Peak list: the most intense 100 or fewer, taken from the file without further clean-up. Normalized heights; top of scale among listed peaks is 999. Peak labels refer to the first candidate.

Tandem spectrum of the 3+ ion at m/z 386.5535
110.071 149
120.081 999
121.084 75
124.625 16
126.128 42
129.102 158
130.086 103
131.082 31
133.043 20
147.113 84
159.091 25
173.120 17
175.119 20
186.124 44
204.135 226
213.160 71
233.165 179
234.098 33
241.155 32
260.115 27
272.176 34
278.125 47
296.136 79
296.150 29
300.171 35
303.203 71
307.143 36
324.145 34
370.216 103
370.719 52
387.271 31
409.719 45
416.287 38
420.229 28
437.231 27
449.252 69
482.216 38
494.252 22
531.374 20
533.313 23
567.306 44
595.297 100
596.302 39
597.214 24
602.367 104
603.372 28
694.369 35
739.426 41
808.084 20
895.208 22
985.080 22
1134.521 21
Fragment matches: y1 +K 147.113, y2 +G 204.135, y3 +V 303.203, y4 +L 416.287, y5 +W 602.367, y6 +H 739.426, y6(2+) 370.216, y8(2+) +GT 449.252, y1-H2O 129.102, y1-NH3 130.086, y2-H2O 186.124, b3-H2O 300.171, a2 233.165, int. LV 213.160, int. GTH-H2O 278.125, int. GTH 296.136, int. HW-CO 296.150, int. HW 324.145, int. HWL 437.231, int. GTHW 482.216, imm H 110.071, imm F 120.081, imm W 159.091, imm F M+1 121.084, y6(2+) M+1 370.719, y5 M+1 603.372
Ranked matches: {"FLGTHWLVGK": "99%"}
Modifications: none; Monoisotopic mass: 1156.6393 Da; Intensity explained: 78%; Bond coverage: 7 of 9; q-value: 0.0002; Order not fixed by the main ion series: F1-L2, G3-T4

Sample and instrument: The proteins had been digested by trypsin. Note that the instrument was Q Exactive.